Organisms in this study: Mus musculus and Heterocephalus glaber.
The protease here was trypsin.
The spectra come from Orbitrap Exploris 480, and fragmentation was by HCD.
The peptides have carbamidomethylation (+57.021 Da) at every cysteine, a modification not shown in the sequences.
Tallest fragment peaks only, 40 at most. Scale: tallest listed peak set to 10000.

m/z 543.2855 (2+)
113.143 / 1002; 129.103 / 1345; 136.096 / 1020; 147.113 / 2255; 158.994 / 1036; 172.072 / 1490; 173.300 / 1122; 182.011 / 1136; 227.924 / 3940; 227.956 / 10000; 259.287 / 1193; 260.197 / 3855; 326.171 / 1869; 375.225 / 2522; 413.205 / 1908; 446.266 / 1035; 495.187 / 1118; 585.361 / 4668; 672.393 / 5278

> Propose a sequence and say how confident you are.
GNNQSPIDIK, probability 0.99

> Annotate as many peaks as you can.
- y1-H2O, 129.10
- y1, 147.11
- b2, 172.07
- y2, 260.20
- PID internal, 326.17
- y3, 375.23
- SPID internal, 413.21
- y5, 585.36
- y6, 672.39

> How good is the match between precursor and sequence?
With a calculated m/z of 543.2829, the error comes to +4.7 ppm.

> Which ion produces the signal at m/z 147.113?
That's y1 at m/z 147.113, in other words the last residue (K), charge 1+.

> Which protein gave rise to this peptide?
Carbonic anhydrase 1 (Ca1, P13634, Mus musculus), residues 26 to 35 (shared; other genes: 1).